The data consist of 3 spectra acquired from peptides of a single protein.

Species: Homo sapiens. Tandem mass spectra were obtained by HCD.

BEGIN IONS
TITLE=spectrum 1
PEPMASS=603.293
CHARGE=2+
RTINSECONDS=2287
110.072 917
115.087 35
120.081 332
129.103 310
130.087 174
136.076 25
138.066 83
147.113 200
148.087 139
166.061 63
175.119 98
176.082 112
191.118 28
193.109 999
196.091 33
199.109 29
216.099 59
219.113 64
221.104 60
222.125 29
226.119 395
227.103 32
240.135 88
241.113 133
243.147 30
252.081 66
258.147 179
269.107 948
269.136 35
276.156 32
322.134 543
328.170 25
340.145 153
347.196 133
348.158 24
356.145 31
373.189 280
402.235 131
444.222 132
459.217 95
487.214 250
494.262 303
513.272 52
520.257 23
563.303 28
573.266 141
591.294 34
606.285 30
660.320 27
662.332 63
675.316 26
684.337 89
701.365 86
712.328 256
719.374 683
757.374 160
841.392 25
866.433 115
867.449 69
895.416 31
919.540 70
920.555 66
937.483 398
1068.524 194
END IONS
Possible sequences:
  HMAFPQFAEK (prob. 99%)
Peaks accounted for: y1 +K at 147.113, y2 +E at 276.156, y3 +A at 347.196, y4 +F at 494.262, y6 +PQ at 719.374, y8 +AF at 937.483, y9 +M at 1068.524, b2 +HM at 269.107, b3 +A at 340.145, b4 +F at 487.214, b6 +PQ at 712.328, y1-H2O at 129.103, y1-NH3 at 130.087, y2-H2O at 258.147, y6-H2O at 701.365, b3-H2O at 322.134, b6-NH3++ at 348.158, b7-H2O at 841.392, a2 at 241.113, a4 at 459.217, internal-AF-CO at 191.118, internal-AF at 219.113, internal-PQ at 226.119, internal-FPQ at 373.189, internal-FPQF at 520.257, internal-PQFAE at 573.266, imm H at 110.072, imm F at 120.081

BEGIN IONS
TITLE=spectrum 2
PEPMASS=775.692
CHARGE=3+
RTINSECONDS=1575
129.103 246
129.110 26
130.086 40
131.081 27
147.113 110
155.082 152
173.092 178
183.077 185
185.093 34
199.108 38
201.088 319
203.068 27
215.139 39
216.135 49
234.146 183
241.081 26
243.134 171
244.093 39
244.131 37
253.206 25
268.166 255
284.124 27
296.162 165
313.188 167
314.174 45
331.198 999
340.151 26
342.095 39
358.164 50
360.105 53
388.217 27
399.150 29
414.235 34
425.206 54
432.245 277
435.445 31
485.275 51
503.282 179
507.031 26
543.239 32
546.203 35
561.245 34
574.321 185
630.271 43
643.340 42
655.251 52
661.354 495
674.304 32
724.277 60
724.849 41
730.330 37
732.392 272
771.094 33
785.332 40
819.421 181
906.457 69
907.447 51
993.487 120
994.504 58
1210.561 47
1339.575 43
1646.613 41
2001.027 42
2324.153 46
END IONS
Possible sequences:
  EAIEDDSVKETDSSSASAATPSK (prob. 99%)
Peaks accounted for: y1 +K at 147.113, y2 +S at 234.146, y3 +P at 331.198, y4 +T at 432.245, y5 +A at 503.282, y6 +A at 574.321, y7 +S at 661.354, y8 +A at 732.392, y9 +S at 819.421, y10 +S at 906.457, y11 +S at 993.487, b2 +EA at 201.088, b3 +I at 314.174, y1-H2O at 129.103, y1-NH3 at 130.086, y2-H2O at 216.135, y3-H2O at 313.188, y4-H2O at 414.235, y5-H2O at 485.275, y7-H2O at 643.340, y15-H2O++ at 724.849, b2-H2O at 183.077, b3-H2O at 296.162, b4-H2O at 425.206, a2 at 173.092, internal-PS at 185.093, internal-TP at 199.108, internal-DS at 203.068, internal-IE-CO at 215.139, internal-IE at 243.134, internal-AAT at 244.131, internal-IED-H2O at 340.151, internal-EDD-H2O at 342.095, internal-IED at 358.164, internal-EDD at 360.105

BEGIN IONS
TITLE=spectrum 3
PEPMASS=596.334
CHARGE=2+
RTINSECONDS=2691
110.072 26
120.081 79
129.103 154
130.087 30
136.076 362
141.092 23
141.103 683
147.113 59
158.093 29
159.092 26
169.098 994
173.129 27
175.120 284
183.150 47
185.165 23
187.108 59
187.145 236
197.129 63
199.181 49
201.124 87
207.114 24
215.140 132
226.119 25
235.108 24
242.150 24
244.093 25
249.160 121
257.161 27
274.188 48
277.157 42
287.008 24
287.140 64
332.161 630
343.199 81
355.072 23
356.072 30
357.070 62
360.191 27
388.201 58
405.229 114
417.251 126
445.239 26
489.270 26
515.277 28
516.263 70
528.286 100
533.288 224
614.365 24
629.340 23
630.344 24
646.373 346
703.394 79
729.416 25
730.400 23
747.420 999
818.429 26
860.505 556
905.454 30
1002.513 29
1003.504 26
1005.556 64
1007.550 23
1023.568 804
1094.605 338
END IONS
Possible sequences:
  PAYLTIQMVR (prob. 99%)
Peaks accounted for: y1 +R at 175.120, y2 +V at 274.188, y3 +M at 405.229, y4 +Q at 533.288, y5 +I at 646.373, y6 +T at 747.420, y7 +L at 860.505, y8 +Y at 1023.568, y9 +A at 1094.605, b2 +PA at 169.098, b3 +Y at 332.161, y1-NH3 at 158.093, y2-NH3 at 257.161, y3-NH3 at 388.201, y4-H2O at 515.277, y4-NH3 at 516.263, y5-NH3 at 629.340, y6-H2O at 729.416, y6-NH3 at 730.400, y8-H2O at 1005.556, b5-H2O at 528.286, a2 at 141.103, internal-LT-CO at 187.145, internal-LT-H2O at 197.129, internal-AY-CO at 207.114, internal-LT at 215.140, internal-AY at 235.108, internal-IQ at 242.150, internal-YL-CO at 249.160, internal-YL at 277.157, internal-TIQ at 343.199, imm Y at 136.076

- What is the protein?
  Ubiquitin carboxyl-terminal hydrolase 14 (USP14, P54578).

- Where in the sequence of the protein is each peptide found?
  HMAFPQFAEK (180-189), EAIEDDSVKETDSSSASAATPSK (216-238), PAYLTIQMVR (321-330).

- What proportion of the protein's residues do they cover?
  That is 43 of 494 residues, so 9%.